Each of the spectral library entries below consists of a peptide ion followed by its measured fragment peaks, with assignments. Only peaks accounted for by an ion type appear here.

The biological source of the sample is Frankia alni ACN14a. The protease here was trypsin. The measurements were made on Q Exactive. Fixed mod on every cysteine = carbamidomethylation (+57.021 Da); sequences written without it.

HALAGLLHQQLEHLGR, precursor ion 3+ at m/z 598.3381
* 175.119 = 999 "y1+"
* 181.109 = 433 "a2+"
* 209.104 = 919 "b2+"
* 232.140 = 164 "y2+"
* 242.150 = 171 "internal LAG"
* 304.178 = 248 "b3-H2O+"
* 345.225 = 248 "y3+"
* 482.279 = 251 "y4+"
* 559.297 = 357 "y9++"
* 563.334 = 209 "b6+"
* 592.665 = 163 "prec-NH3+++"
* 611.332 = 191 "y5+"
* 676.419 = 306 "b7+"
* 724.412 = 230 "y6+"
* 792.953 = 481 "y14++"
* 828.469 = 363 "y15++"
* 852.474 = 368 "y7+"
* 980.527 = 419 "y8+"
* 1117.579 = 215 "y9+"
Conf.: 0.99

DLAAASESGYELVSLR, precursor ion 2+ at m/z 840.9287
* 136.076 = 309 "immonium Y"
* 143.082 = 189 "internal AA"
* 157.133 = 132 "internal LA-CO"
* 175.119 = 880 "y1+"
* 185.129 = 223 "internal LA"
* 201.124 = 731 "a2+"
* 229.118 = 953 "b2+"
* 300.156 = 999 "b3+"
* 371.193 = 412 "b4+"
* 375.237 = 406 "y3+"
* 587.394 = 157 "y5+"
* 716.437 = 168 "y6+"
* 879.498 = 188 "y7+"
* 936.516 = 395 "y8+"
* 1023.560 = 819 "y9+"
* 1135.568 = 137 "y10-NH3+"
* 1152.589 = 335 "y10+"
* 1239.624 = 786 "y11+"
* 1310.659 = 552 "y12+"
* 1381.704 = 237 "y13+"
Conf.: 0.99